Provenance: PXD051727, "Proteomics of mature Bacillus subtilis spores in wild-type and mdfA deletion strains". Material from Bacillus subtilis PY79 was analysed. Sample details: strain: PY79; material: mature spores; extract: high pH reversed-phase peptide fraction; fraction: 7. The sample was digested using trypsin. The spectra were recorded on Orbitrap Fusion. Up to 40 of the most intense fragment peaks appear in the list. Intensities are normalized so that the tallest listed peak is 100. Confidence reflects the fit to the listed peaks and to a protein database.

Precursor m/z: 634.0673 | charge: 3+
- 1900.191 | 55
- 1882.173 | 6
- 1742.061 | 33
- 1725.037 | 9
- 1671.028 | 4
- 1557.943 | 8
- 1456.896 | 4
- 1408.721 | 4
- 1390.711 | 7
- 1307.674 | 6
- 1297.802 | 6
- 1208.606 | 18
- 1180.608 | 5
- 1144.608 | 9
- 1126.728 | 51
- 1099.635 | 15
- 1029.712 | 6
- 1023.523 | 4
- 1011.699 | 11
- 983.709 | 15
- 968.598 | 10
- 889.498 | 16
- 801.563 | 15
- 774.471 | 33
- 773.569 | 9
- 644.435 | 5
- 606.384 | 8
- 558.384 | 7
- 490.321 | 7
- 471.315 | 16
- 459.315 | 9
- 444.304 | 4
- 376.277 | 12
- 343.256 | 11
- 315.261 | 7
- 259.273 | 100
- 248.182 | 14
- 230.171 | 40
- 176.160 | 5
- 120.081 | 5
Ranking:
- [TMT6plex]-ITK[TMT6plex]PIN[Deamidated]GNLNK[TMT6plex] (0.99)
Modified residues: a TMT 6/10/11-plex tag on the N-terminus, a TMT 6/10/11-plex tag on K3, deamidation on N6 and a TMT 6/10/11-plex tag on K11
Elemental formula: C77[13C]12H153N18[15N]3O23
Precursor mass error: +2.0 ppm
Share of listed intensity explained: 52%
Bonds covered: 8 of 10
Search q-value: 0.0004
From protein: Dynamin-like protein A (dynA, P54159)
Location: 652-662
Precursor neutral mass: 1899.180 Da
Order not shown by the fragments: P4-I5, G7-N8
Fragment matches: 230.171 -> tag ion; 315.261 -> a1; 343.256 -> b1; 376.277 -> y1; 444.304 -> b2; 490.321 -> y2; 773.569 -> a3; 774.471 -> y5; 801.563 -> b3; 889.498 -> y6; 983.709 -> a5; 1011.699 -> b5; 1099.635 -> y8; 1126.728 -> b6; 1297.802 -> b8; 1456.896 -> y9; 1557.943 -> y10; 1900.191 -> parent